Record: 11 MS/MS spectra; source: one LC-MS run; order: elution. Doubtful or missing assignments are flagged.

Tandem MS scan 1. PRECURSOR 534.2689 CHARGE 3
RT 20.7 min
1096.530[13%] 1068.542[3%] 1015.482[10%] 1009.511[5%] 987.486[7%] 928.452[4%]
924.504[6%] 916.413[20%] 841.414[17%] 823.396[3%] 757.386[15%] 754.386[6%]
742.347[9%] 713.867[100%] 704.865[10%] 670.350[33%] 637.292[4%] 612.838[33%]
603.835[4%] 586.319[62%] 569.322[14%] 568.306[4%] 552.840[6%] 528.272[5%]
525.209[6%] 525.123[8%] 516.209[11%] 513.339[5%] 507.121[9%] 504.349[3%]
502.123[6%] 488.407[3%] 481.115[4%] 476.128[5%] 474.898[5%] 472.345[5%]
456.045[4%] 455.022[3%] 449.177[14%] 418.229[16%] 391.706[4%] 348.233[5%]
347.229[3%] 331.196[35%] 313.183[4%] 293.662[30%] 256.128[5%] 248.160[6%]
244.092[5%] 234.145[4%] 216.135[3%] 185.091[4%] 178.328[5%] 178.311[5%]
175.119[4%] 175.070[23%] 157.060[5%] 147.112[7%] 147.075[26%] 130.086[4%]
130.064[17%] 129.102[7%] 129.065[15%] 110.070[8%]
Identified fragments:
m/z 147.112: y1
m/z 234.145: y2
m/z 331.196: y3
m/z 418.229: y4
m/z 586.319: y6
m/z 293.662: y6++
m/z 924.504: y10
m/z 569.322: y12++
m/z 612.838: y13++
m/z 670.350: y14++
m/z 713.867: y15++
m/z 757.386: y16++
m/z 175.070: b2
m/z 916.413: b10
m/z 1015.482: b11
m/z 129.102: y1-H2O
m/z 130.086: y1-NH3
m/z 216.135: y2-H2O
m/z 313.183: y3-H2O
m/z 568.306: y6-H2O
m/z 603.835: y13-H2O++
m/z 704.865: y15-H2O++
m/z 157.060: b2-H2O
m/z 244.092: b3-H2O
m/z 147.075: a2
m/z 987.486: a11
m/z 528.272: p-H2O+++
m/z 185.091: internal SP
m/z 256.128: internal PAS
Putative peptide: SSSDSGRPAAVPASPSK
Estimated confidence: secure, 99%
Monoisotopic mass: 1599.7853 Da
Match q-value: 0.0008
Stretches of unproven order: G6-R7, P8-A10, P12-A13

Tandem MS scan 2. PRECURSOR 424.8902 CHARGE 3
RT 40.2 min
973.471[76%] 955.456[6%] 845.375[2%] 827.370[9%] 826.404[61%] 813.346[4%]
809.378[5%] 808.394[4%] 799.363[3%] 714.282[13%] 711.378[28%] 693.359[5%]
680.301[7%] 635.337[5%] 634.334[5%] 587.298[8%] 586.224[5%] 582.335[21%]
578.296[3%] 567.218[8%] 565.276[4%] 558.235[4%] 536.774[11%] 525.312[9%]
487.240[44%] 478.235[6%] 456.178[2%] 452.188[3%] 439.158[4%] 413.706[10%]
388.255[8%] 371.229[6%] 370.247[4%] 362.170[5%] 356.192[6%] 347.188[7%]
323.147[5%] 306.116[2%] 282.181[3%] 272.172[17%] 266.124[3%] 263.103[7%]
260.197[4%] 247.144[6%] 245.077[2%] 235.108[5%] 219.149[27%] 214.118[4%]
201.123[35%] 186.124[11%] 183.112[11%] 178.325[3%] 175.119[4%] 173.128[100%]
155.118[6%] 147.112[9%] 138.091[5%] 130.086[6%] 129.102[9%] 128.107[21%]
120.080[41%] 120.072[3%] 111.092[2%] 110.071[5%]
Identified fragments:
m/z 147.112: y1
m/z 260.197: y2
m/z 388.255: y3
m/z 525.312: y4
m/z 582.335: y5
m/z 711.378: y6
m/z 356.192: y6++
m/z 826.404: y7
m/z 413.706: y7++
m/z 973.471: y8
m/z 487.240: y8++
m/z 536.774: y9++
m/z 587.298: y10++
m/z 201.123: b2
m/z 129.102: y1-H2O
m/z 130.086: y1-NH3
m/z 370.247: y3-H2O
m/z 371.229: y3-NH3
m/z 347.188: y6-H2O++
m/z 808.394: y7-H2O
m/z 809.378: y7-NH3
m/z 955.456: y8-H2O
m/z 478.235: y8-H2O++
m/z 578.296: y10-H2O++
m/z 183.112: b2-H2O
m/z 282.181: b3-H2O
m/z 173.128: a2
m/z 219.149: internal VF-CO
m/z 235.108: internal FD-CO
m/z 245.077: internal DE
m/z 247.144: internal VF
m/z 263.103: internal FD
m/z 266.124: internal HQ
m/z 323.147: internal GHQ
m/z 362.170: internal VFD
m/z 439.158: internal DEGH
m/z 452.188: internal EGHQ
m/z 110.071: imm(H)
m/z 120.080: imm(F)
Putative peptide: VTVFDEGHQLK
Estimated confidence: secure, 99%
Monoisotopic mass: 1271.6510 Da
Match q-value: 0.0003
Stretches of unproven order: none

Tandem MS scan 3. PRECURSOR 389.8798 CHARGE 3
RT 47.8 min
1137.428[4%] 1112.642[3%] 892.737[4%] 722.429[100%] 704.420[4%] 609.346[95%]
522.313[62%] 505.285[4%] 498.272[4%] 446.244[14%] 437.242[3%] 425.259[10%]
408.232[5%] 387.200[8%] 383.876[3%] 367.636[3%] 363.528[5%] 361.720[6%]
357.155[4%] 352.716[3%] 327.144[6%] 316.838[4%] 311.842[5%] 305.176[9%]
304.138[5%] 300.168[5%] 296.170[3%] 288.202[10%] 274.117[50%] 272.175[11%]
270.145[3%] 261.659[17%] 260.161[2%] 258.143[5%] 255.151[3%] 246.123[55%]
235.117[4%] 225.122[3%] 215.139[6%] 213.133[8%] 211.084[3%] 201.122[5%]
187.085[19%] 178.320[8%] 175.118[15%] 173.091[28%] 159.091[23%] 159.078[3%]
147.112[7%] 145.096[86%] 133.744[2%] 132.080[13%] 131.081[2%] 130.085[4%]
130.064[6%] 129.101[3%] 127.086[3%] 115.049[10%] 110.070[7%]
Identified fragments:
m/z 175.118: y1
m/z 288.202: y2
m/z 425.259: y3
m/z 213.133: y3++
m/z 522.313: y4
m/z 261.659: y4++
m/z 609.346: y5
m/z 305.176: y5++
m/z 722.429: y6
m/z 361.720: y6++
m/z 498.272: y8++
m/z 173.091: b2
m/z 408.232: y3-NH3
m/z 505.285: y4-NH3
m/z 296.170: y5-H2O++
m/z 704.420: y6-H2O
m/z 352.716: y6-H2O++
m/z 446.244: y7-NH3++
m/z 145.096: a2
m/z 383.876: p-H2O+++
m/z 201.122: internal LS
m/z 235.117: internal PH
m/z 246.123: internal SW-CO
m/z 272.175: internal WL-CO
m/z 274.117: internal SW
m/z 300.168: internal WL
m/z 387.200: internal SWL
m/z 110.070: imm(H)
m/z 159.091: imm(W)
Putative peptide: TASWLSPHIR
Estimated confidence: secure, 99%
Monoisotopic mass: 1166.6196 Da
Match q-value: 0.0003
Stretches of unproven order: T1-A2, S3-W4

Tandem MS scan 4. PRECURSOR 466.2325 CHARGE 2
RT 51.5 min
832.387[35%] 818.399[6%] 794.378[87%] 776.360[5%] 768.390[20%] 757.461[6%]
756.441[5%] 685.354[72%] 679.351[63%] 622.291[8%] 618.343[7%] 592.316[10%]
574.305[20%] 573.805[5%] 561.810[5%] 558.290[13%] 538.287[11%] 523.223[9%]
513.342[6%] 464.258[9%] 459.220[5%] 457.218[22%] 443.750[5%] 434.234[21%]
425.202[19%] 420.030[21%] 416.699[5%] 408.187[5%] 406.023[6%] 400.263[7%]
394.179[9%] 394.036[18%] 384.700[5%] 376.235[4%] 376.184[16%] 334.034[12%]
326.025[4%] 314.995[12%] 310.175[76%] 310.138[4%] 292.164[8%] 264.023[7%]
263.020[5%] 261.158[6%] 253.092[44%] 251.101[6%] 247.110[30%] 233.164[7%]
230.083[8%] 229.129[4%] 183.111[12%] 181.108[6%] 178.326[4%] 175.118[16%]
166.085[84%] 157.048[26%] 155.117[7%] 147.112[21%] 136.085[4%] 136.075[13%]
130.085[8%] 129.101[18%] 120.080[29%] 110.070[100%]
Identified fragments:
m/z 147.112: y1
m/z 310.175: y2
m/z 425.202: y3
m/z 538.287: y4
m/z 685.354: y5
m/z 832.387: y6
m/z 416.699: y6++
m/z 247.110: b2
m/z 394.179: b3
m/z 622.291: b5
m/z 129.101: y1-H2O
m/z 130.085: y1-NH3
m/z 292.164: y2-H2O
m/z 768.390: y6-CH4SO
m/z 384.700: y6-CH4SO++
m/z 408.187: y6-NH3++
m/z 183.111: b2-CH4SO
m/z 558.290: b5-CH4SO
m/z 434.234: p-CH4SO++
m/z 376.184: internal FID
m/z 523.223: internal M[Oxidation]FID
m/z 120.080: imm(F)
m/z 136.075: imm(Y)
Putative peptide: VM[Oxidation]FIDYK
Estimated confidence: secure, 99%
Monoisotopic mass: 930.4521 Da
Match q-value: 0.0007
Stretches of unproven order: none

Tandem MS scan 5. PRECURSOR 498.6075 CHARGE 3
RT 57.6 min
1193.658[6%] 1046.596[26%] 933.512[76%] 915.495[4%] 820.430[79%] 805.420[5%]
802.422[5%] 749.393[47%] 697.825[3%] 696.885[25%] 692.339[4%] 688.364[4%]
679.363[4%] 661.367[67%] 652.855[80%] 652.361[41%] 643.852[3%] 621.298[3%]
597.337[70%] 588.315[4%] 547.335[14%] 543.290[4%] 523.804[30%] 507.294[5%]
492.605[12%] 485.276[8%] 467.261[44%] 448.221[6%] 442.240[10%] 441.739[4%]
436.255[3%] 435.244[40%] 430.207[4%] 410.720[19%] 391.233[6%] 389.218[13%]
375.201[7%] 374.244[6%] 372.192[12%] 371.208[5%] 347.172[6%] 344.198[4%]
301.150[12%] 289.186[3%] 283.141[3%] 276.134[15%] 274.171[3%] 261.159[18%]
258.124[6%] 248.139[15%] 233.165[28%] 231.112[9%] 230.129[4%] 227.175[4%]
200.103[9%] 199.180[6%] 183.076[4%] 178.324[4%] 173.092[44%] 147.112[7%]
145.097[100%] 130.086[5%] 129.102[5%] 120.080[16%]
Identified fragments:
m/z 147.112: y1
m/z 391.233: y3
m/z 547.335: y4
m/z 274.171: y4++
m/z 749.393: y6
m/z 375.201: y6++
m/z 820.430: y7
m/z 410.720: y7++
m/z 933.512: y8
m/z 467.261: y8++
m/z 1046.596: y9
m/z 523.804: y9++
m/z 1193.658: y10
m/z 597.337: y10++
m/z 661.367: y11++
m/z 696.885: y12++
m/z 173.092: b2
m/z 301.150: b3
m/z 448.221: b4
m/z 129.102: y1-H2O
m/z 130.086: y1-NH3
m/z 802.422: y7-H2O
m/z 652.361: y11-H2O++
m/z 652.855: y11-NH3++
m/z 283.141: b3-H2O
m/z 430.207: b4-H2O
m/z 543.290: b5-H2O
m/z 145.097: a2
m/z 492.605: p-H2O+++
m/z 199.180: internal IL-CO
m/z 200.103: internal AQ
m/z 227.175: internal IL
m/z 233.165: internal FI-CO
m/z 248.139: internal QF-CO
m/z 261.159: internal FI
m/z 276.134: internal QF
m/z 347.172: internal AQF
m/z 374.244: internal FIL
m/z 389.218: internal QFI
m/z 120.080: imm(F)
Putative peptide: TAQFILASDRPFK
Estimated confidence: secure, 99%
Monoisotopic mass: 1492.8038 Da
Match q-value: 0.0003
Stretches of unproven order: S8-D9, P11-F12

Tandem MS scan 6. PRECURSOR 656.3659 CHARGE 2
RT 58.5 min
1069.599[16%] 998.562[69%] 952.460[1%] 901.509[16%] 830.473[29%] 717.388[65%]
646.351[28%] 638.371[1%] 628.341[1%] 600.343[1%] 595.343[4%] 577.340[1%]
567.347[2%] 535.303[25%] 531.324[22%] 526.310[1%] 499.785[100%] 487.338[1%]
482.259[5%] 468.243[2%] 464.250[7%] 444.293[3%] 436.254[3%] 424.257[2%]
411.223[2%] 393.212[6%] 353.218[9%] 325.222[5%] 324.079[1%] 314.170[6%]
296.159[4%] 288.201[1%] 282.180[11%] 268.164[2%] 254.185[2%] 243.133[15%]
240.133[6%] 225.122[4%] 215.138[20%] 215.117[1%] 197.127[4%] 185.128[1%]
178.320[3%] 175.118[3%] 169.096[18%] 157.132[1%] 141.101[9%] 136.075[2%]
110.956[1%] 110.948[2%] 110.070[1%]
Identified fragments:
m/z 646.351: y5
m/z 717.388: y6
m/z 830.473: y7
m/z 901.509: y8
m/z 998.562: y9
m/z 499.785: y9++
m/z 1069.599: y10
m/z 535.303: y10++
m/z 243.133: b2
m/z 314.170: b3
m/z 411.223: b4
m/z 482.259: b5
m/z 595.343: b6
m/z 628.341: y5-H2O
m/z 225.122: b2-H2O
m/z 296.159: b3-H2O
m/z 393.212: b4-H2O
m/z 464.250: b5-H2O
m/z 215.138: a2
m/z 567.347: a6
m/z 141.101: internal AP-CO
m/z 157.132: internal IA-CO
m/z 169.096: internal AP
m/z 185.128: internal IA
m/z 240.133: internal APA
m/z 282.180: internal IAP
m/z 353.218: internal IAPA
Putative peptide: EIAPAIAEVDRK
Estimated confidence: favoured, 70%
Lower-ranked matches: EIAPIAAEVDRK (outside chance, 5%)

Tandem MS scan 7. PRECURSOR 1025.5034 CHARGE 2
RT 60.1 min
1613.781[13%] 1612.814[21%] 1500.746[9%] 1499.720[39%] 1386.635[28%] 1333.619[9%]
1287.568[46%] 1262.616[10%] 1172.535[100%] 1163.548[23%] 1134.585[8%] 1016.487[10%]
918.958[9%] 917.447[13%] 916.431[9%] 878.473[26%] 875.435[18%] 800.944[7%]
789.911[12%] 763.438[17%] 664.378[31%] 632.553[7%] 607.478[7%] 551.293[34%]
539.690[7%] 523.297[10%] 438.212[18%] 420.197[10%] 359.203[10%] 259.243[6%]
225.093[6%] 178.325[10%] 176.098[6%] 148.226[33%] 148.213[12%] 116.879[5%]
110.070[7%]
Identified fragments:
m/z 359.203: y3
m/z 1172.535: y11
m/z 1287.568: y12
m/z 1386.635: y13
m/z 1499.720: y14
m/z 1612.814: y15
m/z 875.435: y16++
m/z 918.958: y17++
m/z 438.212: b4
m/z 551.293: b5
m/z 664.378: b6
m/z 763.438: b7
m/z 878.473: b8
m/z 420.197: b4-H2O
m/z 523.297: a5
m/z 1016.487: p-H2O++
m/z 110.070: imm(H)
Putative peptide: NVSHLLVDPSC[Nethylmaleimide]SGSGIPSR
Estimated confidence: probable, 90%
Monoisotopic mass: 2048.9949 Da
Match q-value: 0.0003
Stretches of unproven order: N1-V2, P9-I16, P17-R19

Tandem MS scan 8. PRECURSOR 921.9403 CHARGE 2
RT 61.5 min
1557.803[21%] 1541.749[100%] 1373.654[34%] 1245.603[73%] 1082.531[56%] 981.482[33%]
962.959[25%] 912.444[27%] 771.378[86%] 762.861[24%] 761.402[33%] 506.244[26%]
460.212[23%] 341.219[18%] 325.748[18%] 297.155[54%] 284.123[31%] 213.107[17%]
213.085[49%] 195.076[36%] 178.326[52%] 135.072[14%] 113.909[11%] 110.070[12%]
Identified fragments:
m/z 506.244: y4
m/z 761.402: y7
m/z 981.482: y9
m/z 1082.531: y10
m/z 1245.603: y11
m/z 1373.654: y12
m/z 1541.749: y14
m/z 771.378: y14++
m/z 762.861: y14-NH3++
m/z 213.085: b2-H2O
m/z 284.123: b3-H2O
m/z 297.155: internal PAQ
Putative peptide: [Acetyl]-STAPAQYTGYAALTEEK
Estimated confidence: probable, 90%
Monoisotopic mass: 1841.8683 Da
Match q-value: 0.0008
Stretches of unproven order: S1-A3, P4-A5, G9-Y10, A11-L13, T14-K17

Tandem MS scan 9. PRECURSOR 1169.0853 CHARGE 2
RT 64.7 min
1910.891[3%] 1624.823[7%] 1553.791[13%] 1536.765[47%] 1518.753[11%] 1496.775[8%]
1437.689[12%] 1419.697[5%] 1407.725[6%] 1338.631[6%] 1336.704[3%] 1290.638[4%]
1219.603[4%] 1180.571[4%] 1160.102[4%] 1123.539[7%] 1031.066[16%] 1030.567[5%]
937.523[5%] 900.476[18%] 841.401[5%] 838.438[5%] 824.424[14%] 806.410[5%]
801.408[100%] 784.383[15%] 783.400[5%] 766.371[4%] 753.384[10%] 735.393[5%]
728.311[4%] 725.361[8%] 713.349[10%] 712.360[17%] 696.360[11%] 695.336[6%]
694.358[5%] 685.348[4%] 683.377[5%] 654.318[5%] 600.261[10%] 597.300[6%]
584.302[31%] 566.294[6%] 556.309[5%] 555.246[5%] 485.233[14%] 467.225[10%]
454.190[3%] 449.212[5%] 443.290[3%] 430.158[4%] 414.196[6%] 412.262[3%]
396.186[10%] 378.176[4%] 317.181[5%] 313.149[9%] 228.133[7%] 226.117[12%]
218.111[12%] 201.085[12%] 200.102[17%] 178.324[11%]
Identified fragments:
m/z 218.111: y2
m/z 317.181: y3
m/z 801.408: y8
m/z 900.476: y9
m/z 1496.775: y16
m/z 1553.791: y17
m/z 1624.823: y18
m/z 430.158: b4
m/z 600.261: b6
m/z 713.349: b7
m/z 784.383: b8
m/z 841.401: b9
m/z 1123.539: b12
m/z 1180.571: b13
m/z 1338.631: b15
m/z 1437.689: b16
m/z 1536.765: b17
m/z 200.102: y2-H2O
m/z 201.085: y2-NH3
m/z 783.400: y8-H2O
m/z 695.336: b7-H2O
m/z 766.371: b8-H2O
m/z 1419.697: b16-H2O
m/z 1518.753: b17-H2O
m/z 685.348: a7
m/z 1160.102: p-H2O++
m/z 226.117: internal PQ
m/z 228.133: internal VQ
m/z 313.149: internal PQS
m/z 414.196: internal PQST
m/z 485.233: internal PQSTA
m/z 584.302: internal PQSTAV
Putative peptide: GDEQGLIAGPGQGSAVVPQSTAVQA
Estimated confidence: secure, 99%
Monoisotopic mass: 2336.1608 Da
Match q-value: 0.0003
Stretches of unproven order: G1-Q4, G5-L6, P10-Q12, S14-A15, P18-A22, Q24-A25

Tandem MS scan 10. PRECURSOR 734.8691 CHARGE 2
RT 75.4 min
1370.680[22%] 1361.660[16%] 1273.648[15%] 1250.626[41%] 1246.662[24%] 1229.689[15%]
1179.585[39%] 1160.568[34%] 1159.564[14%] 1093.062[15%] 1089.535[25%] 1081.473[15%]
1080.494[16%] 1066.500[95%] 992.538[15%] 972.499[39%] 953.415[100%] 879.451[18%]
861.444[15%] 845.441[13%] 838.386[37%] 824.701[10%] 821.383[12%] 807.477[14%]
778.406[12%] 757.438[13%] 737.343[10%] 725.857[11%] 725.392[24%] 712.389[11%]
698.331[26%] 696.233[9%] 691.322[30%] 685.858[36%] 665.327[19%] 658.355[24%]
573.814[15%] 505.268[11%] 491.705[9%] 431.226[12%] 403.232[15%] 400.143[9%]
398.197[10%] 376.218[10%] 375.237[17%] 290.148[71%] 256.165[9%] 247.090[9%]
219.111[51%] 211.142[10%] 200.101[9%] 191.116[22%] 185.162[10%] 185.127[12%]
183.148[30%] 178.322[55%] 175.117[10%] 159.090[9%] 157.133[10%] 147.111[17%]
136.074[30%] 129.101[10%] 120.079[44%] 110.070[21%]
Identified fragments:
m/z 147.111: y1
m/z 376.218: y3
m/z 691.322: y6
m/z 838.386: y7
m/z 953.415: y8
m/z 1066.500: y9
m/z 1179.585: y10
m/z 1250.626: y11
m/z 219.111: b2
m/z 290.148: b3
m/z 403.232: b4
m/z 778.406: b7
m/z 129.101: y1-H2O
m/z 191.116: a2
m/z 375.237: a4
m/z 725.857: p-H2O++
m/z 157.133: internal AL-CO
m/z 185.127: internal AL
m/z 256.165: internal AAL
m/z 120.079: imm(F)
Putative peptide: FAALLDFGEETQK
Estimated confidence: secure, 99%
Monoisotopic mass: 1467.7246 Da
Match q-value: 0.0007
Stretches of unproven order: F1-A2, G8-E10, T11-Q12

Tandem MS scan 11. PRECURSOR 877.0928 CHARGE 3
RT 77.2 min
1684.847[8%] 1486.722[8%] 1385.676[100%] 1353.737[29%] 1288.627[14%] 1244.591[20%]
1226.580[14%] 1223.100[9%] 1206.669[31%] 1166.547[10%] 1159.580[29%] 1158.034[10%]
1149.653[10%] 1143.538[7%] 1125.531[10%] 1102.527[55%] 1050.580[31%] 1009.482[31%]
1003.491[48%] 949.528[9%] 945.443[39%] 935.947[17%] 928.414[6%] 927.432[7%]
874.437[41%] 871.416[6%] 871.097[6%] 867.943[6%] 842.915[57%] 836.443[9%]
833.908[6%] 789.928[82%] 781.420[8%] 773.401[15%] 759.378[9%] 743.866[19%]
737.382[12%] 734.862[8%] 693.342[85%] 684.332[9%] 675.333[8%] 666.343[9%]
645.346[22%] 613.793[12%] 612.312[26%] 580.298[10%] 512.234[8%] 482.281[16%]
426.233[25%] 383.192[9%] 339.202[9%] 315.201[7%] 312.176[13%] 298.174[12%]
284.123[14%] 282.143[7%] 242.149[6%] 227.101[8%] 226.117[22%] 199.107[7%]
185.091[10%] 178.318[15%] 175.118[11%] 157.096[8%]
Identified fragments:
m/z 175.118: y1
m/z 312.176: y2
m/z 482.281: y4
m/z 645.346: y5
m/z 773.401: y6
m/z 1003.491: y8
m/z 1159.580: y10
m/z 580.298: y10++
m/z 1288.627: y11
m/z 1385.676: y12
m/z 693.342: y12++
m/z 1486.722: y13
m/z 743.866: y13++
m/z 842.915: y15++
m/z 935.947: y17++
m/z 1009.482: y18++
m/z 1102.527: y19++
m/z 1166.547: y20++
m/z 1223.100: y21++
m/z 185.091: b2
m/z 298.174: b3
m/z 426.233: b4
m/z 612.312: b5
m/z 759.378: b6
m/z 945.443: b8
m/z 1143.538: b10
m/z 1244.591: b11
m/z 684.332: y12-H2O++
m/z 734.862: y13-H2O++
m/z 833.908: y15-H2O++
m/z 1158.034: y20-NH3++
m/z 927.432: b8-H2O
m/z 928.414: b8-NH3
m/z 1125.531: b10-H2O
m/z 1226.580: b11-H2O
m/z 157.096: a2
m/z 871.097: p-H2O+++
m/z 871.416: p-NH3+++
m/z 199.107: internal PT
m/z 227.101: internal PE
m/z 242.149: internal LQ
m/z 284.123: internal DAP
m/z 339.202: internal PLQ
m/z 383.192: internal PEGV
m/z 512.234: internal PEGVE
Putative peptide: SPLQWFDAPTTPEGVETQYGIHR
Estimated confidence: secure, 98%
Monoisotopic mass: 2628.2609 Da
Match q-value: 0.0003
Stretches of unproven order: S1-P2, D7-A8, P9-T10, G14-V15, E16-T17, G20-I21

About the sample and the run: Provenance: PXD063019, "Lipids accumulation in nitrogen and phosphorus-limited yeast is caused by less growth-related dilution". The study covers Yarrowia lipolytica and Rhodotorula toruloides. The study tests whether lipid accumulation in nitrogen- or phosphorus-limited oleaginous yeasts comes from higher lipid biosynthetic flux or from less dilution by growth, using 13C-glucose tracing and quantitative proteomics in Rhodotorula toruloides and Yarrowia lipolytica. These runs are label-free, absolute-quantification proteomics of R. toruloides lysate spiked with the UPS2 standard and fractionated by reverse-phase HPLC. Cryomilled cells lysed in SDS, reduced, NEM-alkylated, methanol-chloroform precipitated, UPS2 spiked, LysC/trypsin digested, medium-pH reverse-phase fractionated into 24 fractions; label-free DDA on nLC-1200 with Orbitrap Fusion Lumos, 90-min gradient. Digestion: trypsin. Fragmentation mode: HCD.